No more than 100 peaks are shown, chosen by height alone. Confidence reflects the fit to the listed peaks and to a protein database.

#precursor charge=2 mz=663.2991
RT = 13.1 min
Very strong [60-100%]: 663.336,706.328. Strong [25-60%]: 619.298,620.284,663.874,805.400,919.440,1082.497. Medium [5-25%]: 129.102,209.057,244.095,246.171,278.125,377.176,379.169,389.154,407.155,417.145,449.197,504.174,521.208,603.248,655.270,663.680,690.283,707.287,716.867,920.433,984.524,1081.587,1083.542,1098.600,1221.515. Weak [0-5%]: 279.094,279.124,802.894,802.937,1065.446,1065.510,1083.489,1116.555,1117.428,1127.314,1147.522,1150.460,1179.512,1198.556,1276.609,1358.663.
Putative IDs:
* NEYNVSGLC[Carbamidomethyl]NR: 99%
Elemental formula: C53H84N18O20S; Share of listed intensity explained: 53%; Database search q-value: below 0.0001; Observed mass: 1324.584 Da; Residues whose order the peaks leave open: N1-E2, G7-L8, C9-R11
Peak annotations:
y6: 706.328
y8: 919.440
y9: 1082.497
y7: 805.400
y5: 619.298
b3: 407.155
b5-NH3: 603.248
b6: 707.287
b6-NH3: 690.283
b2: 244.095
y3: 449.197
b4-NH3: 504.174
b4: 521.208

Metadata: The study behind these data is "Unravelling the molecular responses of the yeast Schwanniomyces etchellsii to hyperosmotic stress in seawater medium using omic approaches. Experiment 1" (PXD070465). Recorded for this sample: organism: Schwanniomyces etchellsii; strain: CECT 11406; material: yeast cells. The peptides come from proteins digested with trypsin. Measurements were performed with TripleTOF 6600+ as the instrument.